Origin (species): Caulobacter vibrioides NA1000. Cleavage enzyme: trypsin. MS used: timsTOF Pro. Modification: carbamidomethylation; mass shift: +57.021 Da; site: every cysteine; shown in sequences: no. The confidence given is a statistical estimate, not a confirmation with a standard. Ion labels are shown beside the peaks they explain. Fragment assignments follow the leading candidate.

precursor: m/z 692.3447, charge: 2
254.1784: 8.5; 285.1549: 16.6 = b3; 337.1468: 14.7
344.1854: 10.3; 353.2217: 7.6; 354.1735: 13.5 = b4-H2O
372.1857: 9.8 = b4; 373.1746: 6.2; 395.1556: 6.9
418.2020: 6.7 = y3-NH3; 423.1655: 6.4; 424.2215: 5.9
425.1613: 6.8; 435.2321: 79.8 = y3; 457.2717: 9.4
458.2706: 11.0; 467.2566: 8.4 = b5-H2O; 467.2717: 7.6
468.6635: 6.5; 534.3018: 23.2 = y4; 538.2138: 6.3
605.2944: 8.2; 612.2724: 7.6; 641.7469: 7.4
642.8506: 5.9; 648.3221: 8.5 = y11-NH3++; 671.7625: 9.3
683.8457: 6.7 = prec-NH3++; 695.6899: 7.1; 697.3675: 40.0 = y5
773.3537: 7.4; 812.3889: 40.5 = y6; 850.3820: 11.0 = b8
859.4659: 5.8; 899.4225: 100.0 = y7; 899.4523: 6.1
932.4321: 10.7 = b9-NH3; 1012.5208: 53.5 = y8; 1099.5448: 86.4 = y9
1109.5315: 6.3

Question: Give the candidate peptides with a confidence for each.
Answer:
  ANVSLSDYVPYR - 0.99